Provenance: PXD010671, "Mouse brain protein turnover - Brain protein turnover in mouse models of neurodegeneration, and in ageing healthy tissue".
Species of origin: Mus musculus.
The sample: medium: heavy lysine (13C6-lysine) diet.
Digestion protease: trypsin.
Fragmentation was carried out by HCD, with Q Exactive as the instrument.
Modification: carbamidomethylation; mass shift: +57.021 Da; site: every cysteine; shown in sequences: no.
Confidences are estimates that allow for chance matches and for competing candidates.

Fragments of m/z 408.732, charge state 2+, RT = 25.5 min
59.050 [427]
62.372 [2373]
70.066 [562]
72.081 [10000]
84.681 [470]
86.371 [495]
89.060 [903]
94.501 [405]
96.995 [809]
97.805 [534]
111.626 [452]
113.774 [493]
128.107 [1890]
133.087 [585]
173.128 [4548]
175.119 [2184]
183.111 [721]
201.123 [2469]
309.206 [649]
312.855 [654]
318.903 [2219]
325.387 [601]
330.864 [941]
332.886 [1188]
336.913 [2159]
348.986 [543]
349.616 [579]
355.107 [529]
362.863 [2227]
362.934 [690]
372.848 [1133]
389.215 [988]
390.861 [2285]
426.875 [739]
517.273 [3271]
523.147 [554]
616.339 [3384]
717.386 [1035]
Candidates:
1. VTVQVDR (99%)
PTMs: none
Elemental formula: C34H61N11O12
Theoretical neutral mass: 815.4501 Da
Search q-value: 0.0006
Protein: Plexin-A4 (Plxna4, Q80UG2)
Location: 1018-1024
Measured neutral mass: 815.449 Da
Stretches of unproven order: V5-D6
Peak annotations:
72.081 Imm-V
173.128 a(2)
175.119 y(1)
183.111 b(2)-H2O
201.123 b(2)
389.215 y(3)
517.273 y(4)
616.339 y(5)
717.386 y(6)